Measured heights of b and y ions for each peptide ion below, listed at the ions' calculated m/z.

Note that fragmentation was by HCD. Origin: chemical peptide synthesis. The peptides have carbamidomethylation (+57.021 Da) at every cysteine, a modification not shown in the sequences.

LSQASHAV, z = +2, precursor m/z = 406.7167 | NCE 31
118.086 80 y1
189.123 90 y2
201.123 340 b2
306.659 40 y6++
312.659 20 b6++
326.182 769 y3
350.175 20 y7++
413.214 500 y4
484.251 619 y5
612.310 250 y6
699.342 999 y7

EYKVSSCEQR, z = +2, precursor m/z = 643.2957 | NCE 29
175.119 40 y1
293.113 30 b2
303.178 100 y2
421.208 50 b3
432.220 20 y3
497.243 390 y8++
520.277 150 b4
578.774 150 y9++
592.251 50 y4
607.309 20 b5
679.283 180 y5
766.315 999 y6
865.383 659 y7
993.478 120 y8

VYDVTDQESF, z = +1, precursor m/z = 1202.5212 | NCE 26
166.086 60 y1
253.118 90 y2
263.139 90 b2
378.166 809 b3
382.161 100 y3
477.234 370 b4
510.219 290 y4
578.282 360 b5
625.246 150 y5
693.309 430 b6
726.294 400 y6
821.368 629 b7
825.362 100 y7
940.389 90 y8
950.410 999 b8
1037.442 330 b9

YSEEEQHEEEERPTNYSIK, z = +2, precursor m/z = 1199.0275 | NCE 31
147.113 190 y1
260.197 100 y2
347.229 290 y3
509.188 170 b4
510.292 140 y4
624.335 140 y5
638.230 120 b5
766.289 120 b6
816.387 410 y13++
822.436 400 y7
880.416 280 y14++
903.348 490 b7
944.385 220 b15++
944.937 490 y15++
978.537 340 y8
1009.458 400 y16++
1025.917 260 b16++
1032.391 390 b8
1069.433 789 b17++
1073.980 260 y17++
1107.579 390 y9
1117.496 999 y18++
1125.975 559 b18++
1161.433 320 b9
1236.622 270 y10
1290.476 270 b10
1365.664 450 y11
1419.518 200 b11
1494.707 480 y12
1575.619 220 b12
1631.766 450 y13

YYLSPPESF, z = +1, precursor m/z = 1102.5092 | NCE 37
166.086 130 y1
253.118 120 y2
327.134 190 b2
382.161 40 y3
440.218 50 b3
479.214 509 y4
527.250 10 b4
576.266 999 y5

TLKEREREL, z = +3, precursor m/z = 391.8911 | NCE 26
215.139 30 b2
351.698 20 y5++
416.220 60 y6++
480.267 999 y7++
536.809 330 y8++

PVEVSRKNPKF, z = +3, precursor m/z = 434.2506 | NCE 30
166.086 310 y1
197.128 260 b2
294.181 60 y2
326.171 90 b3
391.234 150 y3
398.737 30 b7++
425.239 20 b4
438.756 50 y7++
455.759 110 b8++
488.290 150 y8++
504.285 20 b9++
505.277 30 y4
552.812 999 y9++
568.333 160 b10++
602.346 929 y10++
633.372 10 y5
876.505 40 y7
910.510 60 b8
975.573 30 y8

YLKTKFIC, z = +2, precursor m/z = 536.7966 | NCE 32
179.048 889 y1
277.155 160 b2
292.133 180 y2
391.234 30 b6++
398.723 260 y6++
405.250 30 b3
439.201 70 y3
447.776 40 b7++
455.265 150 y7++
506.297 70 b4
567.296 150 y4
634.392 50 b5
668.344 460 y5
781.461 120 b6
796.439 999 y6
894.545 150 b7
909.523 150 y7

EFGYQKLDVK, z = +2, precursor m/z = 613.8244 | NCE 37
147.113 749 y1
246.181 999 y2
277.118 80 b2
334.140 90 b3
361.208 170 y3
447.258 30 y7++
474.292 190 y4
475.769 70 y8++
497.203 30 b4
549.303 50 y9++
602.387 220 y5
625.262 20 b5
730.446 120 y6
866.441 20 b7
893.509 60 y7
950.531 230 y8
981.468 80 b8
1097.599 20 y9

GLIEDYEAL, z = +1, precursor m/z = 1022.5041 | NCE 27
132.102 30 y1
171.113 40 b2
203.139 60 y2
284.197 370 b3
332.182 70 y3
413.239 280 b4
495.245 140 y4
528.266 509 b5
610.272 40 y5
691.330 779 b6
739.314 100 y6
820.372 839 b7
852.399 60 y7
891.409 999 b8

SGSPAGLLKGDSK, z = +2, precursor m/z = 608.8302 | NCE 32
145.061 120 b2
147.113 70 y1
232.093 120 b3
234.145 500 y2
329.146 20 b4
349.172 10 y3
400.183 40 b5
406.193 110 y4
409.243 40 y8++
444.761 30 y9++
457.204 20 b6
493.287 999 y10++
534.288 140 y5
536.803 160 y11++
565.314 40 y12++
570.288 30 b7
647.372 170 y6
683.372 30 b8
760.456 60 y7
817.478 340 y8
888.515 220 y9
983.516 160 b11
985.568 290 y10
1070.548 20 b12
1072.600 20 y11

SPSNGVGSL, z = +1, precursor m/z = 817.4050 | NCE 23
185.092 40 b2
276.155 20 y3
375.224 20 y4
386.167 200 b4
432.245 60 y5
443.188 180 b5
542.257 999 b6
546.288 150 y6
599.278 200 b7
633.320 120 y7
686.310 270 b8
730.373 100 y8